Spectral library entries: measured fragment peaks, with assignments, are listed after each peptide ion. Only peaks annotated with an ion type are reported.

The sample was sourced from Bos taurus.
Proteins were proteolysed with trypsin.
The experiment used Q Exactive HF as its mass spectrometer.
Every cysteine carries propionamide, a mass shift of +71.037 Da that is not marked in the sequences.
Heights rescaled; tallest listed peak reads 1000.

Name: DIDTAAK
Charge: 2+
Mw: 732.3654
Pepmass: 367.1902
MZ: [84.081, 86.097, 88.040, 129.102, 130.087, 147.113, 173.092, 189.088, 199.071, 200.139, 201.123, 217.082, 218.150, 229.118, 270.109, 288.119, 289.187, 359.156, 390.235, 487.251, 505.262]
height: [39, 199, 49, 87, 31, 95, 12, 12, 23, 22, 1000, 18, 103, 76, 70, 82, 56, 23, 93, 39, 368]
label: ["K-NH3 immonium", "L/I immonium", "a1", "y1-H2O", "y1-NH3", "y1", "internal TA", "internal DT-CO", "internal DT-H2O", "y2-H2O", "a2", "internal DT", "y2", "b2", "internal DTA-H2O", "internal DTA", "y3", "internal DTAA", "y4", "y5-H2O", "y5"]
Match probability: 0.99

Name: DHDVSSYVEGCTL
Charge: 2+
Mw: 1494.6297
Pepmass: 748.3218
MZ: [110.071, 132.102, 136.076, 169.060, 187.071, 204.080, 215.139, 229.118, 232.075, 233.149, 253.093, 276.101, 286.139, 315.111, 333.124, 343.108, 350.113, 361.117, 368.120, 402.660, 407.195, 439.194, 449.183, 452.200, 467.187, 516.718, 536.210, 554.221, 623.243, 641.251, 776.324, 786.302, 804.312, 875.383, 885.368, 903.382, 1032.421, 1071.434, 1089.447, 1235.503, 1263.490]
height: [64, 120, 157, 83, 55, 168, 331, 108, 141, 1000, 348, 126, 58, 56, 107, 76, 72, 110, 367, 69, 132, 111, 55, 195, 440, 86, 146, 199, 249, 183, 162, 667, 655, 69, 151, 729, 338, 93, 311, 74, 134]
label: ["H immonium", "y1", "Y immonium", "internal EG-H2O", "internal EG", "internal GC-CO", "y2-H2O", "internal VE", "internal GC", "y2", "b2", "internal CT", "internal VEG", "internal GCT-H2O", "internal GCT", "internal EGC-H2O", "b3-H2O", "internal EGC", "b3", "b7^2+", "y3", "a4", "b4-H2O", "b8^2+", "b4", "b9^2+", "b5-H2O", "b5", "b6-H2O", "b6", "a7", "b7-H2O", "b7", "a8", "b8-H2O", "b8", "b9", "b10-H2O", "b10", "a11", "b11"]
Match probability: 0.99

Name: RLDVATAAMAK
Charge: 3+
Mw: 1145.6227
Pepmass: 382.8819
MZ: [84.081, 86.097, 104.053, 112.087, 129.102, 130.086, 147.113, 201.124, 218.149, 274.119, 349.191, 355.202, 376.876, 385.219, 390.722, 420.228, 484.287, 491.263, 538.294, 555.326, 592.310, 638.365, 645.345, 780.433]
height: [287, 1000, 136, 67, 334, 154, 387, 87, 163, 61, 94, 86, 148, 541, 80, 209, 380, 150, 56, 185, 174, 83, 58, 96]
label: ["K-NH3 immonium", "L/I immonium", "M immonium", "R-NH3 immonium", "y1-H2O", "y1-NH3", "y1", "y2-NH3", "y2", "internal AAM", "y3", "b7-H2O^2+", "p-H2O^3+", "b3", "b8-H2O^2+", "y4", "b4", "y5", "b5-NH3", "b5", "y6", "b6-H2O", "y7-H2O", "b8-H2O"]
Match probability: 0.99